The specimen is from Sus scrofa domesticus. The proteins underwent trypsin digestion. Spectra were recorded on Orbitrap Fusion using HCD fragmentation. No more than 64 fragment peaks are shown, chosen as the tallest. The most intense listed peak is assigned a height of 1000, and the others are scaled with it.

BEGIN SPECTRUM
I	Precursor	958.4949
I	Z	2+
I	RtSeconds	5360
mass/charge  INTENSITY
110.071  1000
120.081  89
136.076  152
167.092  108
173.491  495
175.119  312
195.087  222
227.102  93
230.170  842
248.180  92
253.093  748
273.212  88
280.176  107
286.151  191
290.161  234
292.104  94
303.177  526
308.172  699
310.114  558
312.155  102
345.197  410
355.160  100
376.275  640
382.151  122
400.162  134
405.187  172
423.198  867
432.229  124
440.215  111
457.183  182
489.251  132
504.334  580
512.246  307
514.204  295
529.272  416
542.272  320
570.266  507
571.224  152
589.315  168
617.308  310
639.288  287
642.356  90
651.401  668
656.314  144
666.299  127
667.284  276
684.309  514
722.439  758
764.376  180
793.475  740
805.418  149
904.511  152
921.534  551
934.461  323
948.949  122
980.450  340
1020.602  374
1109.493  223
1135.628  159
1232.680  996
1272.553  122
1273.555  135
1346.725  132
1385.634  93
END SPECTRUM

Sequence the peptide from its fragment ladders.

Charge 2+ and m/z 958.4949 put the neutral mass of the precursor at 1914.975 Da.

Start at 19.018 (water plus a proton) and follow the y series from the C-terminus:
y1 376.275: +357.257 = K(+229.16)
y2 504.334: +128.059 = Q
y3 651.401: +147.067 = F
y4 722.439: +71.038 = A
y5 793.475: +71.036 = A
y6 921.534: +128.059 = Q
y7 1020.602: +99.068 = V
y8 1135.628: +115.026 = D
y9 1232.680: +97.052 = P
y10 1346.725: +114.045 = N
MH+ exceeds the last y ion by 569.26, corresponding to a stretch that the mass alone does not identify

The b-ion series, read from the N-terminus, with a start of 1.007 (one proton):
b? 308.172: +307.165 = a stretch that the mass alone does not identify
b? 423.198: +115.026 = D
b? 570.266: +147.068 = F
b? 684.309: +114.043 = N

That gives [307.165]DFNPDVQAAFQK(+229.16); these steps do not settle the rest.

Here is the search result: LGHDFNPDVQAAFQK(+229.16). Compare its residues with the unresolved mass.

The gap of 307.165 is LGH, calculated 307.164.
The peptide's calculated mass is 1914.979 Da.

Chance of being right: 99%
Explained peaks:
- 110.071: imm. H
- 1232.680: y9
- 423.198: b4
- 230.170: tag ion
- 722.439: y4
- 253.093: internal HD
- 793.475: y5
- 308.172: b3
- 651.401: y3
- 376.275: y1
- 504.334: y2
- 310.114: internal GHD
- 921.534: y6
- 684.309: b6
- 570.266: b5
- 1020.602: y7
- 542.272: a5
- 514.204: internal HDFN
- 667.284: b6-NH3
- 290.161: b3-H2O
- 195.087: internal GH
- 457.183: internal GHDF
- 405.187: b4-H2O
- 1135.628: y8
- 904.511: y6-NH3
- 656.314: a6
- 400.162: internal HDF
- 1346.725: y10
- 666.299: b6-H2O
- 440.215: internal PDVQ
- 167.092: internal GH-CO
- 280.176: a3
- 312.155: internal PDV
- 120.081: imm. F